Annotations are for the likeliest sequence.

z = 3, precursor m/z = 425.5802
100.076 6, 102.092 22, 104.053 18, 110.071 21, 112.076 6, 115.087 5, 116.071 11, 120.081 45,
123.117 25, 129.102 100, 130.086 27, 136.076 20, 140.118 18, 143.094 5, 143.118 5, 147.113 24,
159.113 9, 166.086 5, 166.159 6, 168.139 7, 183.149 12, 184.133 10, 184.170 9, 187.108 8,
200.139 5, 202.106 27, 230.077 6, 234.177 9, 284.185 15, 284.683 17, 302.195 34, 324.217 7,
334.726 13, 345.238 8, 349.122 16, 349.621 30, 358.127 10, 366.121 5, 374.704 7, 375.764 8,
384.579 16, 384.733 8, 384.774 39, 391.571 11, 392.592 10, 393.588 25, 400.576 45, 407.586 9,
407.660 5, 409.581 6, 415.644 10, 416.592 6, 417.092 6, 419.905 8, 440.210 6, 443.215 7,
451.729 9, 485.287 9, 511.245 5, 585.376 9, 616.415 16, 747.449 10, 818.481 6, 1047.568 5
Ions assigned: y1 +K 147.11, y5 616.42, y6 +M 747.45, y7 +A 818.48, y9 +DN 1047.57, b8^2 451.73, y1-18 129.10, y1-17 130.09, b4-17 440.21, b5-17 511.25, b8-17^2 443.22, prec-17^3 419.91, imm. M 104.05
Potential peptides:
1. KVDNAMSRLLK	99%
Mods: none
Chemical formula: C54H99N17O16S
Source protein: Retinoblastoma-associated protein (RB1, P06400)
Location: 143-153
Observed mass: 1273.719 Da
Order not fixed by the main ion series: K1-V2, D3-N4, S7-R8

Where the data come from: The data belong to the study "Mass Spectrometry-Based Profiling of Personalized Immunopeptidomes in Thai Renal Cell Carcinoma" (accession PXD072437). Species: Homo sapiens. Sample details: material: kidney tumour tissue; clinical group: renal cell carcinoma; extract: HLA class I immunopeptides (W6/32 immunoprecipitation); fraction: 3. No protease was used to prepare these peptides. Instrument | Q Exactive HF.